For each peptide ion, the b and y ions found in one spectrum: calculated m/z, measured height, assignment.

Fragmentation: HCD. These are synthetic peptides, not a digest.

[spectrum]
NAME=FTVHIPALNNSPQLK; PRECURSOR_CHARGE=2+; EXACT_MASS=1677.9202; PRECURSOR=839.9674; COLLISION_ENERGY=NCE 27
mz  intensity  Annotation
147.113  2  y1
260.197  3  y2
457.259  6  y8^2
485.251  28  b4
485.308  3  y4
572.340  2  y5
598.335  45  b5
666.375  7  y12^2
715.909  3  y13^2
800.426  3  y7
913.510  2  y8
984.547  2  y9
1081.600  100  y10
1194.684  12  y11
1331.743  3  y12

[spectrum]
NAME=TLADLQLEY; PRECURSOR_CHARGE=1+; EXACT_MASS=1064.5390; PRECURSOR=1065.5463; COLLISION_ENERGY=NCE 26
mz  intensity  Annotation
182.081  2  y1
215.139  13  b2
286.176  7  b3
311.124  5  y2
401.203  46  b4
424.208  7  y3
514.287  54  b5
552.266  36  y4
642.346  100  b6
665.350  7  y5
755.430  88  b7
780.377  2  y6
851.415  5  y7
884.472  45  b8

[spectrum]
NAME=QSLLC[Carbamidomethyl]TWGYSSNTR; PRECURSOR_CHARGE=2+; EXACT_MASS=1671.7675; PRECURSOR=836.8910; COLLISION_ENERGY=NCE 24
mz  intensity  Annotation
175.119  3  y1
216.098  18  b2
276.167  3  y2
329.182  34  b3
390.210  6  y3
442.266  24  b4
477.242  12  y4
564.274  38  y5
602.297  9  b5
616.262  12  y10^2
672.804  7  y11^2
703.344  3  b6
727.337  24  y6
729.346  3  y12^2
772.862  3  y13^2
784.358  100  y7
889.424  6  b7
970.438  62  y8
1071.485  62  y9
1109.508  6  b9
1231.516  76  y10
1344.600  29  y11
1457.684  7  y12

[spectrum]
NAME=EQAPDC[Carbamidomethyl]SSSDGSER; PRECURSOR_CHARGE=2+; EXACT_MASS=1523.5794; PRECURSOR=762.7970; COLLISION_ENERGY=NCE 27
mz  intensity  Annotation
175.119  2  y1
258.108  19  b2
304.162  2  y2
329.146  14  b3
391.194  1  y3
448.215  8  y4
563.242  4  y5
598.728  100  y11^2
634.246  48  y12^2
650.274  7  y6
737.306  10  y7
824.338  13  y8
984.369  10  y9
1099.396  6  y10
1196.448  58  y11
1267.486  16  y12

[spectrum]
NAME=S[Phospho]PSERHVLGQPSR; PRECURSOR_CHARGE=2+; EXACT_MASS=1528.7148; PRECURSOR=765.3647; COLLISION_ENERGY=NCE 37
mz  intensity  Annotation
175.119  11  y1
359.204  10  y3
447.251  2  y8^2
487.262  2  y4
522.237  1  b9^2
525.302  12  y9^2
544.284  9  y5
589.823  4  y10^2
633.339  12  y11^2
657.368  12  y6
681.865  100  y12^2
756.436  7  y7
893.495  20  y8

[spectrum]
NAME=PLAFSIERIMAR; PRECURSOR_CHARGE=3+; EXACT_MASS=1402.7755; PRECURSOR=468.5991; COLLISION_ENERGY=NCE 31
mz  intensity  Annotation
175.119  4  y1
211.144  9  b2
282.181  3  b3
323.694  4  y5^2
444.758  1  y7^2
488.274  6  y8^2
490.281  2  y4
561.808  18  y9^2
597.327  100  y10^2
653.869  62  y11^2
758.408  3  b7

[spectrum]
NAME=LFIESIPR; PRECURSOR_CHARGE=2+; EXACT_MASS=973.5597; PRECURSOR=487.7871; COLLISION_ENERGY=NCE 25
mz  intensity  Annotation
261.160  68  b2
272.172  9  y2
357.711  17  y6^2
374.244  7  b3
385.256  5  y3
431.245  6  y7^2
472.288  33  y4
503.286  3  b4
601.330  60  y5
714.414  100  y6
861.483  12  y7

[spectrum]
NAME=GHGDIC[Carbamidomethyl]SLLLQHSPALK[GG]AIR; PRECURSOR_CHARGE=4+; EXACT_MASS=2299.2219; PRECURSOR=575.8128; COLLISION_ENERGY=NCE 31
mz  intensity  Annotation
175.119  12  y1
195.088  12  b2
288.203  8  y2
301.193  7  y4^2
320.629  3  b6^2
357.735  10  y5^2
359.240  24  y3
364.145  10  b7^2
367.136  8  b4
420.687  7  b8^2
441.780  7  y7^2
449.933  5  y11^3
480.220  23  b5
487.628  4  y12^3
553.825  28  y9^2
554.333  19  y14^3
567.291  6  b16^3
601.378  22  y4
617.854  12  y10^2
640.251  12  b6
674.396  58  y11^2
709.846  9  b13^2
714.462  11  y5
727.283  45  b7
730.938  100  y12^2
787.480  23  y13^2
793.891  16  b15^2
830.996  23  y14^2
840.367  34  b8
850.433  6  b16^2
882.552  35  y7
911.012  6  y15^2
953.451  10  b9
969.584  26  y8
1106.643  14  y9

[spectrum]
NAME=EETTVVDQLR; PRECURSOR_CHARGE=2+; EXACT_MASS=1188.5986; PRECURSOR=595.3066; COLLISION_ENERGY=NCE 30
mz  intensity  Annotation
175.119  5  y1
259.092  16  b2
288.203  3  y2
360.140  3  b3
416.262  15  y3
461.188  2  b4
531.289  36  y4
630.357  100  y5
729.425  43  y6
830.473  27  y7
931.521  33  y8